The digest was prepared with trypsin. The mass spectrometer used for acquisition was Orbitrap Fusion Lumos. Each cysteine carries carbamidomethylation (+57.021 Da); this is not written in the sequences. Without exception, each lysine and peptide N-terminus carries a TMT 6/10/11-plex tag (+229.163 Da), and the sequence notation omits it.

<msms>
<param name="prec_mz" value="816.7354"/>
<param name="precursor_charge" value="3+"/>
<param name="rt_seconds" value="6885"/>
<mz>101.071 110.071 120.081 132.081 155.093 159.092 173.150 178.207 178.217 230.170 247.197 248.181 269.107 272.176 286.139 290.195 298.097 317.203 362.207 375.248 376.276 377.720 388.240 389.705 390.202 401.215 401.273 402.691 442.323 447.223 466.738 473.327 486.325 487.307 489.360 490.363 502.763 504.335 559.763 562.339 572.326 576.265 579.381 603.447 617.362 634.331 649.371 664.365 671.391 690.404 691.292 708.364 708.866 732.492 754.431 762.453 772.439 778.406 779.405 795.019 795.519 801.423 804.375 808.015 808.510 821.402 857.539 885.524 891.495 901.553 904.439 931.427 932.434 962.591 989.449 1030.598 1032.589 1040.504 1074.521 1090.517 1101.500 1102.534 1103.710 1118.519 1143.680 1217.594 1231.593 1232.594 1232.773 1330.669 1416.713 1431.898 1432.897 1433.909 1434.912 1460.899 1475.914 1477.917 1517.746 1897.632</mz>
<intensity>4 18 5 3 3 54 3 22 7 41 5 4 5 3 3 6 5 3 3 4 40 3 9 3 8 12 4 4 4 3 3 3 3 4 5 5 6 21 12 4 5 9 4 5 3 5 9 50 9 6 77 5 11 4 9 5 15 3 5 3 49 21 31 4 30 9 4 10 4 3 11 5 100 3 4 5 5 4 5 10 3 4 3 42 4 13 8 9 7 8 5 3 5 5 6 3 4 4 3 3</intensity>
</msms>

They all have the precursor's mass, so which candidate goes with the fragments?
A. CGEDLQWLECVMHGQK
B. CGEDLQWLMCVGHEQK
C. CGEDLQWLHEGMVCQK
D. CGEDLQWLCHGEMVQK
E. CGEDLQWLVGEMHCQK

Final answer: E, CGEDLQWLVGEMHCQK.

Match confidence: 0.99
What each peak is:
m/z 101.071: immonium Q
m/z 110.071: immonium H
m/z 159.092: immonium W
m/z 230.170: intact tag
m/z 269.107: internal MH
m/z 286.139: internal VGE
m/z 298.097: internal HC
m/z 362.207: a1
m/z 376.276: y1
m/z 390.202: b1
m/z 401.215: y4++
m/z 447.223: b2
m/z 466.738: y5++
m/z 486.325: y2-H2O
m/z 487.307: y2-NH3
m/z 504.335: y2
m/z 559.763: y7++
m/z 576.265: b3
m/z 664.365: y3
m/z 691.292: b4
m/z 801.423: y4
m/z 804.375: b5
m/z 904.439: a6
m/z 932.434: b6
m/z 1090.517: a7
m/z 1118.519: b7
m/z 1217.594: y8
m/z 1231.593: b8
m/z 1232.594: b8 isotope
m/z 1330.669: b9